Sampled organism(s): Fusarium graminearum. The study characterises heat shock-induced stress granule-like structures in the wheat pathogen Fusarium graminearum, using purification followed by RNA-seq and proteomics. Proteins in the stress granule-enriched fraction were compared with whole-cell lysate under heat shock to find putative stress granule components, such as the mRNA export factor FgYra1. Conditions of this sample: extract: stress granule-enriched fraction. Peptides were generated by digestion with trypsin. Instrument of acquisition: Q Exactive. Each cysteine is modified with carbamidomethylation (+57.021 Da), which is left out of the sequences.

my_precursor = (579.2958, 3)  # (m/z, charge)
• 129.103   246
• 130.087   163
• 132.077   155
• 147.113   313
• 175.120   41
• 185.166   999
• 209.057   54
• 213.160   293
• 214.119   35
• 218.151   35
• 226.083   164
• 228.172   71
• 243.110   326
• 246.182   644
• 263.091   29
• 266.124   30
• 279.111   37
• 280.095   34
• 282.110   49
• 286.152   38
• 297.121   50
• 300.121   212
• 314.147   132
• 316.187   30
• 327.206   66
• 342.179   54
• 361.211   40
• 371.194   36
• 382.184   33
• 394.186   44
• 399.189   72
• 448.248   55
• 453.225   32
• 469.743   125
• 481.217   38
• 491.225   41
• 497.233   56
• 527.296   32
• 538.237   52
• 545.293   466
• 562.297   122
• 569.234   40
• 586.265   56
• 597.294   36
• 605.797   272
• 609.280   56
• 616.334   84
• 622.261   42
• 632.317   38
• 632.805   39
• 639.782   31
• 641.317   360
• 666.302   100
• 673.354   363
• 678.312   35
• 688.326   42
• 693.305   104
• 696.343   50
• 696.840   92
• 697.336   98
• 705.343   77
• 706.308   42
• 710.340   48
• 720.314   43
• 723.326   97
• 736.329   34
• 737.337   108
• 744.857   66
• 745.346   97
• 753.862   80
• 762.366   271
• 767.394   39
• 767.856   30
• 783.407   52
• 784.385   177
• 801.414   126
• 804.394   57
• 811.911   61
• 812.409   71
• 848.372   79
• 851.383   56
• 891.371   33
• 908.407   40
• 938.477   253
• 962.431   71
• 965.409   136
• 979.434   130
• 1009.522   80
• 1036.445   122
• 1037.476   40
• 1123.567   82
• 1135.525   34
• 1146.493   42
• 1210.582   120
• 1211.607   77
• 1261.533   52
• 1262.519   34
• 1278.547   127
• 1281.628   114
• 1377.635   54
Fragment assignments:
- 185.17: a(2)
- 246.18: y(2)
- 545.29: y(5)
- 673.35: y(7)
- 641.32: y(13)++
- 243.11: internal NQ
- 147.11: y(1)
- 213.16: b(2)
- 605.80: y(12)++
- 762.37: y(15)++
- 938.48: y(9)
- 129.10: y(1)-H2O
- 300.12: internal PSD
- 784.39: y(8)-NH3
- 130.09: y(1)-NH3
- 314.15: internal NQA
- 801.41: y(8)
- 469.74: y(9)++
- 1210.58: y(12)
- 1281.63: y(13)
- 737.34: b(15)-NH3++
- 697.34: y(14)-NH3++ 13C
- 696.84: y(14)-NH3++
- 616.33: y(6)
- 1123.57: y(11)
- 1009.52: y(10)
- 753.86: y(15)-NH3++
- 705.34: y(14)++
- 399.19: internal PSDV
- 228.17: y(2)-H2O
- 812.41: y(16)++ 13C
- 327.21: b(3)
- 811.91: y(16)++
- 448.25: y(4)
- 342.18: internal VNQ
- 783.41: y(8)-H2O
- 696.34: y(14)-H2O++
- 282.11: internal PSD-H2O
- 710.34: b(7)-NH3
- 394.19: internal AHQG
- 361.21: y(3)
- 632.81: y(13)-NH3++
- 632.32: y(13)-H2O++
- 597.29: y(12)-NH3++
- 214.12: internal VN
- 266.12: internal HQ
Possible sequences:
- IVNQASNAHQGAPSDVK - near certain, 99%
Modified residues: none; Theoretical neutral mass: 1734.8649 Da; Precursor error: +0.4 ppm; Share of listed intensity explained: 70%; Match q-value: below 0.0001; Taxon: Gibberella zeae; Order not shown by the fragments: none